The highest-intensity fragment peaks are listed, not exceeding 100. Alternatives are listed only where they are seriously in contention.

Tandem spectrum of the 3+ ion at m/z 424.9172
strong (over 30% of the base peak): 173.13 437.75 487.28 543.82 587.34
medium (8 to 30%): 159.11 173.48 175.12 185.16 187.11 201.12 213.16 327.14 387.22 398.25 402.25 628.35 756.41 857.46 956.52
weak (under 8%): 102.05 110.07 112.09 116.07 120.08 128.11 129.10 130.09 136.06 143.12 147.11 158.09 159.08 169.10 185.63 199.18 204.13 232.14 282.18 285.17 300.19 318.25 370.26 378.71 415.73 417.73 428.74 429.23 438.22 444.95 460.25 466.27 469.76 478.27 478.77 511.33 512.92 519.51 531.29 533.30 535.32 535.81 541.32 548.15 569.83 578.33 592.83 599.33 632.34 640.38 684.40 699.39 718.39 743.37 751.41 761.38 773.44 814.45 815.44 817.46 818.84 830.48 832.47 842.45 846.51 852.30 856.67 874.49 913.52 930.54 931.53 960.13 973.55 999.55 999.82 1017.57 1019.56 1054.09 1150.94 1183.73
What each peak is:
- Imm-R-17, 112.09
- y1-17, 158.09
- TG internal, 159.08
- a2, 159.11
- b2-18, 169.10
- SI-28 internal, 173.13
- y1, 175.12
- IV-28 internal, 185.16
- b2, 187.11
- SI internal, 201.12
- IV internal, 213.16
- y2, 232.14
- b3-18, 282.18
- b3, 300.19
- y8-17(2+), 378.71
- y8(2+), 387.22
- y4, 402.25
- y9-18(2+), 428.74
- y9-17(2+), 429.23
- y9(2+), 437.75
- y10-18(2+), 478.27
- y10-17(2+), 478.77
- y10(2+), 487.28
- y5-17, 541.32
- y11(2+), 543.82
- y12-18(2+), 578.33
- y12(2+), 587.34
- y7-17, 699.39
- y8-17, 756.41
- y8, 773.44
- y9-17, 857.46
- y9, 874.49
- y10-17, 956.52
- y10, 973.55
Suggested sequence: VSIVTGASRGIGR (firm)
Mods: none
Theoretical neutral mass: 1271.7310 Da
Precursor mass error: -1.0 ppm
Intensity explained: 72%
Protein's organism: Alicyclobacillus acidoterrestris
Residues the ladder does not order: G6-R9, G10-I11

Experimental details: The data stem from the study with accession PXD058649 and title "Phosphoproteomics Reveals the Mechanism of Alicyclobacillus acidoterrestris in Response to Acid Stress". Biological source: Alicyclobacillus acidoterrestris. The study asks how the juice-spoilage bacterium Alicyclobacillus acidoterrestris responds to acid stress at the level of protein phosphorylation. Log-phase cells were moved into medium at pH 2.0, 2.5, 3.0 or 4.0 (control) for 20 or 60 minutes and analysed by quantitative phosphoproteomics. Sample details: material: cells; medium: AAM medium. Enzymatic digestion was performed using trypsin. Instrument and fragmentation method: Q Exactive HF, HCD.